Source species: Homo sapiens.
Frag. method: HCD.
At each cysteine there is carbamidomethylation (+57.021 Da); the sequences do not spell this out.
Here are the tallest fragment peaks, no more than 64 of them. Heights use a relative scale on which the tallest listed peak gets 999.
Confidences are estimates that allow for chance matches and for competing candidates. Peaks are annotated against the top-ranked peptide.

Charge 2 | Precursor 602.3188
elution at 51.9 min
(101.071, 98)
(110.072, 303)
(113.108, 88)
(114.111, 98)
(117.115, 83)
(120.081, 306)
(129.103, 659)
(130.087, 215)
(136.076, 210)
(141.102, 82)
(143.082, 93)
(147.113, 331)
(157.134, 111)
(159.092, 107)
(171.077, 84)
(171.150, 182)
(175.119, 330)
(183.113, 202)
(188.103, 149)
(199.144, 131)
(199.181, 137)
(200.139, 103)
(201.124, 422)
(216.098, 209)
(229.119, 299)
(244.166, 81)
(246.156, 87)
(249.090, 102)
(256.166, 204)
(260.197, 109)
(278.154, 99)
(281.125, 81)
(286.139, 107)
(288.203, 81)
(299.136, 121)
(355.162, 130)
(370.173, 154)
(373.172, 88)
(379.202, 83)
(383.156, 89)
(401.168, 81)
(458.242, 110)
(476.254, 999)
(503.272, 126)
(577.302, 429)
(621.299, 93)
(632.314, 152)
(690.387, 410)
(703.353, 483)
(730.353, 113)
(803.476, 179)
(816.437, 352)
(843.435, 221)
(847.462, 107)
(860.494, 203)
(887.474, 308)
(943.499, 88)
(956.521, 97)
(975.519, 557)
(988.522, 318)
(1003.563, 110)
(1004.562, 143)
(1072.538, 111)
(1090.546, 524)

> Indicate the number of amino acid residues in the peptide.
Its length is 11 residues.

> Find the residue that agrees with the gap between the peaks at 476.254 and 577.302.
It works out to 101.048, which fits threonine (T) (residue mass 101.048).

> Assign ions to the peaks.
147.113 = y1, 278.154 = y2, 379.202 = y3, 476.254 = y4, 577.302 = y5, 690.387 = y6, 803.476 = y7, 860.494 = y8, 975.519 = y9, 1090.546 = y10, 229.119 = b2, 401.168 = b4, 129.103 = y1-H2O, 130.087 = y1-NH3, 458.242 = y4-H2O, 1072.538 = y10-H2O, 383.156 = b4-H2O, 201.124 = a2, 373.172 = a4, 286.139 = internal N[+0.9840]GL

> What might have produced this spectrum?
IDN[+0.9840]GLLTPTMK - 0.99

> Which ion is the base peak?
Assignment for m/z 476.254: y4, i.e. the last 4 residues (PTMK), charge 1+.

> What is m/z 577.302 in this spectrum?
Peak at m/z 577.302, assigned y5: the last 5 residues (TPTMK), charge 1+.

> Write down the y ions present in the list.
y1, y2, y3, y4, y5, y6, y7, y8, y9 and y10.

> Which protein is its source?
Long-chain-fatty-acid--CoA ligase 1 (ACSL1, P33121), residues 665 to 675.